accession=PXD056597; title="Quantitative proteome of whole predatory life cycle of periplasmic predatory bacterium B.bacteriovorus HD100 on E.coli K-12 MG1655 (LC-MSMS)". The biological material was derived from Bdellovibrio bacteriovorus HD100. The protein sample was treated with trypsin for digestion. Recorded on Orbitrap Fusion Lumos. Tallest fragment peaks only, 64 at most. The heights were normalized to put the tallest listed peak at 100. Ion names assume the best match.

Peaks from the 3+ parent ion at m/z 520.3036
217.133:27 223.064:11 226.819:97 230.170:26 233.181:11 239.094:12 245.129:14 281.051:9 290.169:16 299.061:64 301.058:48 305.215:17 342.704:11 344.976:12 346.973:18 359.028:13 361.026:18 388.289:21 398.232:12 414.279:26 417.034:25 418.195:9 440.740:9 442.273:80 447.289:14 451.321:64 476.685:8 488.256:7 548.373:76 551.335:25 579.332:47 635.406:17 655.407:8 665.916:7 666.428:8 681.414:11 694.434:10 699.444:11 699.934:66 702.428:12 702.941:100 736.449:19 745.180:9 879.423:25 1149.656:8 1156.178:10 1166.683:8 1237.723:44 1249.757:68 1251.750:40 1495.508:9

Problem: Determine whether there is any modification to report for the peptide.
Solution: Yes, the peptide bears a TMTpro tag on the N-terminus and a TMTpro tag on K8.

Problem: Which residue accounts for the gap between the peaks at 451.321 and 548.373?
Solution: The interval measures 97.052 and matches proline (P), residue mass 97.053.

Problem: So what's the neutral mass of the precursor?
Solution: 1557.889 Da, i.e. (m/z − 1.00728) × 3.

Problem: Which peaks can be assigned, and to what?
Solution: 442.273 is b1, 548.373 is y2, 451.321 is y1, 579.332 is b2, 414.279 is a1, 551.335 is a2, 736.449 is y4, 305.215 is whole tag, 635.406 is y3, 290.169 is b2^2+

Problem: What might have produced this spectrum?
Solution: {"[TMTpro]-HHPFTSPK[TMTpro]": "99%"}

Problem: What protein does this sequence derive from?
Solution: Aspartate--tRNA(Asp/Asn) ligase (aspS, Q6MI59), residues 489 to 496.

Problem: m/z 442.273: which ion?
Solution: At m/z 442.273: b1, corresponding to the first residue (H), charge 1+.

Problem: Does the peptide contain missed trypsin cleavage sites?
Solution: There are none.